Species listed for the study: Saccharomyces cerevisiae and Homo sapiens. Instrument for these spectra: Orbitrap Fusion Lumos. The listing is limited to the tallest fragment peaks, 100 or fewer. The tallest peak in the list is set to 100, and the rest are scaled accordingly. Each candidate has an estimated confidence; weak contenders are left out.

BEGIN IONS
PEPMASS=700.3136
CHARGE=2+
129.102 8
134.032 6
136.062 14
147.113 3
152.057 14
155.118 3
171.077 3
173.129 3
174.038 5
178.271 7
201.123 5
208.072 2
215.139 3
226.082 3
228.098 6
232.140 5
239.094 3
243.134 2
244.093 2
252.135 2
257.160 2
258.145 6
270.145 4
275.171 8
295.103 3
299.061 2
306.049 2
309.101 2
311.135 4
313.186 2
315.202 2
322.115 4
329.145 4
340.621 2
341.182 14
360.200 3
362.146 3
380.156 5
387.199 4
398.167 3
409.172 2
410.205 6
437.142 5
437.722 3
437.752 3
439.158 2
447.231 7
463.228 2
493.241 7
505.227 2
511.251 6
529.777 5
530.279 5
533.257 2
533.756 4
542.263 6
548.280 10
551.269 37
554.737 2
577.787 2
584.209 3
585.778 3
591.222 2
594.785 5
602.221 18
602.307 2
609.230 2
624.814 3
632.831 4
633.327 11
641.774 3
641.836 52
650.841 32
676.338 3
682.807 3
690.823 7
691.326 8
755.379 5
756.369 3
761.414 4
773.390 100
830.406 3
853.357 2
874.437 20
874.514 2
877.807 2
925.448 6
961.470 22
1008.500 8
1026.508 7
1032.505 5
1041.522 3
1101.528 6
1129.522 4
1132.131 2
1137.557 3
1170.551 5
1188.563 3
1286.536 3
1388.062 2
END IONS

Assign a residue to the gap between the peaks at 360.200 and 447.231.
The two peaks differ by 87.031; this matches serine (S), residue mass 87.032.

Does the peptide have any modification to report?
Yes. What should be reported: phosphorylation on S3.

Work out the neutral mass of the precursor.
The neutral mass is 1398.613 Da, from (m/z − 1.00728) × 2.

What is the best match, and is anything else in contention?
ISS(+79.97)ASTPQTSQGR (99%)

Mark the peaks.
  773.390 y7
  551.269 y11-98^2
  961.470 y9
  874.437 y8
  341.182 b4-98
  548.280 y5
  447.231 y4
  542.263 int(PQTSQ)
  1101.528 y11-98
  1032.505 y10
  755.379 y7-18
  594.785 y12-98^2
  201.123 b2
  232.140 y2
  387.199 y7^2
  270.145 b3-98
  676.338 y6
  1188.563 y12-98
  360.200 y3
  173.129 a2
  756.369 y7-17
  437.722 y8^2
  1286.536 y12
  609.230 b6-18
  439.158 b4

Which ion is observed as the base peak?
The ion y7 accounts for m/z 773.390: the last 7 residues (PQTSQGR), charge 1+.